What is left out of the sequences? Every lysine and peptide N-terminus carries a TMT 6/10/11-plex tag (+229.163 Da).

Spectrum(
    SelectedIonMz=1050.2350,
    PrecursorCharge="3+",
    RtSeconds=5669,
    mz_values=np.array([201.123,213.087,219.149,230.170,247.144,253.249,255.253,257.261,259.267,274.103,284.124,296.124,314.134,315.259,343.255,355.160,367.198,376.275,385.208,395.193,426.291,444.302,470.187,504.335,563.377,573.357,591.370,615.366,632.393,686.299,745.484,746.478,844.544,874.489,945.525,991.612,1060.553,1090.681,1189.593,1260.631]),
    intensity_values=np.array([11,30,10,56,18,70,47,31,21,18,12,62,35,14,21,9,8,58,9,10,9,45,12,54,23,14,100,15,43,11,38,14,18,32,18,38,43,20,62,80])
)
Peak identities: y1+ +K 376.275, y2+ +Q 504.335, y3+ +Q 632.393, y4+ +L 745.484, y5+ +V 844.544, y6+ +F 991.612, y7+ +V 1090.681, b1+ +I 343.255, b2+ +T 444.302, b3+ +F 591.370, b6+ +PGE 874.489, b7+ +A 945.525, b8+ +D 1060.553, b9+ +E 1189.593, b10+ +A 1260.631, y3-NH3+ 615.366, b2-H2O+ 426.291, b3-H2O+ 573.357, a1+ 315.259, a3+ 563.377, int(TV) 201.123, int(PD) 213.087, int(VF-CO) 219.149, int(VF) 247.144, int(TGD) 274.103, int(PGE) 284.124, int(PDT-H2O) 296.124, int(PDT) 314.134, int(PGEA) 355.160, int(GDIV) 385.208, int(PGEAD) 470.187, cleaved tag 230.170
Sequence: ITFPGEADEAPDTVTGDIVFVLQQK
Posterior probability: 0.99
Competing matches: none close
Formula: C137[13C]8H228N30[15N]2O45
Mass error: +2.7 ppm
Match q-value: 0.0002
Measured neutral mass: 3147.683 Da

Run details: Sample from Lathyrus oleraceus subsp. oleraceus. Sample details: material: seed protein isolate. Digestion: trypsin. Instrument: Q Exactive.